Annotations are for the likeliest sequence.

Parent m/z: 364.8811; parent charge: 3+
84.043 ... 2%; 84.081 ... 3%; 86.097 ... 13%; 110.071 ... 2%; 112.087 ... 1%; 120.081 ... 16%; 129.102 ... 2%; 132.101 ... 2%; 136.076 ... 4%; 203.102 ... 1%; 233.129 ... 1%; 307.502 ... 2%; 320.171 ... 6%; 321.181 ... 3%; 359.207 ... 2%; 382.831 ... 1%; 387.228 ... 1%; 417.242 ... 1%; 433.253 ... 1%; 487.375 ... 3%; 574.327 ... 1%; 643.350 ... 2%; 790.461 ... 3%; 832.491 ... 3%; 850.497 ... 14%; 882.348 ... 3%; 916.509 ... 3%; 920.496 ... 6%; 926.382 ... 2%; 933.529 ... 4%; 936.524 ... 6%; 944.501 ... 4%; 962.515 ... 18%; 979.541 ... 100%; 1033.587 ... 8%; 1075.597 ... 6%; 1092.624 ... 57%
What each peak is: y1 (132.101), y3 (417.242), y6^2+ (387.228), y7 (936.524), b2 (320.171), b3 (433.253), b6 (832.491), y5-NH3 (643.350), b7-NH3 (944.501), prec-NH3^3+ (359.207), prec (1092.624), E-H2O immonium (84.043), L/I immonium (86.097), R-NH3 immonium (112.087), Y immonium (136.076)
Candidate peptides: {"RYLSRREL": "90%"}
Calculated mass: 1091.6200 Da | Intensity explained: 34% | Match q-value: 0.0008 | Species: Homo sapiens | Neutral mass: 1091.621 Da

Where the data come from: The sample was obtained from Homo sapiens. Recorded for this sample: extract: MHC class I immunoprecipitated peptides. Data were acquired on peptides that had not been treated with a protease. Analysis was carried out on orbitrap.